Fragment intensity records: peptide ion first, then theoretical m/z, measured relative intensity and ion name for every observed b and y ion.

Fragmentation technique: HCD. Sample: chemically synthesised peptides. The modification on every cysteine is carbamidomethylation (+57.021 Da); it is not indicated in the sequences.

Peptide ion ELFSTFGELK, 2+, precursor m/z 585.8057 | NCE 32
147.113(0.15) (y1)
243.134(0.52) (b2)
260.197(0.36) (y2)
297.168(0.02) (y5²⁺)
347.692(0.01) (y6²⁺)
389.239(0.05) (y3)
390.202(0.03) (b3)
446.261(0.39) (y4)
464.742(0.03) (y8²⁺)
593.329(0.50) (y5)
694.377(0.53) (y6)
781.409(1.00) (y7)
928.477(0.75) (y8)
1041.562(0.02) (y9)

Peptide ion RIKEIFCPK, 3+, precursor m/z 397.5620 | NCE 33
147.113(0.15) (y1)
199.647(0.01) (b3²⁺)
244.166(1.00) (y2)
264.169(0.25) (b4²⁺)
270.192(0.29) (b2)
276.136(0.02) (y4²⁺)
320.711(0.06) (b5²⁺)
394.245(0.02) (b6²⁺)
398.287(0.44) (b3)
404.196(0.38) (y3)
527.330(0.41) (b4)
551.265(0.51) (y4)
640.414(0.04) (b5)
664.349(0.16) (y5)
787.482(0.03) (b6)
793.391(0.06) (y6)

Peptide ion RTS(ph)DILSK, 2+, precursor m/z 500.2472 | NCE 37
147.113(0.57) (y1)
234.145(1.00) (y2)
258.156(0.14) (b2)
347.229(0.16) (y3)
460.313(0.03) (y4)
540.181(0.43) (b4)
575.340(0.02) (y5)
653.265(0.60) (b5)
766.349(0.13) (b6)
853.382(0.01) (b7)

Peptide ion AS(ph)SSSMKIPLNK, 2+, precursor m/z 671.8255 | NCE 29
147.113(0.18) (y1)
261.156(0.33) (y2)
374.240(0.05) (y3)
422.260(0.01) (y7²⁺)
465.776(0.04) (y8²⁺)
471.293(1.00) (y4)
509.292(0.08) (y9²⁺)
552.808(0.11) (y10²⁺)
584.377(0.21) (y5)
636.307(0.01) (y11²⁺)
712.472(0.18) (y6)
843.512(0.10) (y7)
872.358(0.01) (b8)
930.544(0.12) (y8)
1017.576(0.09) (y9)
1082.495(0.01) (b10)
1104.608(0.01) (y10)

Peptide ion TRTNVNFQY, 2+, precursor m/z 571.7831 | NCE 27
182.081(0.30) (y1)
258.156(0.05) (b2)
286.661(0.04) (b5²⁺)
310.140(0.13) (y2)
343.683(0.16) (b6²⁺)
359.204(0.01) (b3)
417.217(0.38) (b7²⁺)
457.208(0.04) (y3)
473.247(0.18) (b4)
481.246(0.04) (b8²⁺)
572.315(0.49) (b5)
670.320(0.01) (y5)
686.358(1.00) (b6)
833.426(0.56) (b7)
961.485(0.40) (b8)

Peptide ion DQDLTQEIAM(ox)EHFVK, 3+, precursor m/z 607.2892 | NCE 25
147.113(0.11) (y1)
244.093(0.33) (b2)
246.181(0.03) (y2)
359.120(0.19) (b3)
403.697(0.02) (y6²⁺)
439.215(0.05) (y7²⁺)
472.204(0.05) (b4)
495.758(0.03) (y8²⁺)
530.309(0.04) (y4)
560.279(0.06) (y9²⁺)
624.308(0.09) (y10²⁺)
659.351(0.03) (y5)
674.832(0.44) (y11²⁺)
731.374(0.25) (y12²⁺)
788.887(1.00) (y13²⁺)
806.387(0.04) (y6)
830.353(0.02) (b7)
877.424(0.13) (y7)
990.508(0.04) (y8)
1119.550(0.05) (y9)

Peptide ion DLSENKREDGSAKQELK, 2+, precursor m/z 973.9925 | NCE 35
147.113(0.11) (y1)
260.197(0.23) (y2)
389.239(0.20) (y3)
517.298(0.20) (y4)
715.847(0.12) (b13²⁺)
751.900(0.20) (y13²⁺)
779.876(0.23) (b14²⁺)
843.432(0.24) (b7)
844.398(0.89) (b15²⁺)
859.937(0.14) (y15²⁺)
860.484(0.38) (y8)
900.940(1.00) (b16²⁺)
916.479(0.35) (y16²⁺)
1087.501(0.46) (b9)
1430.687(0.14) (b13)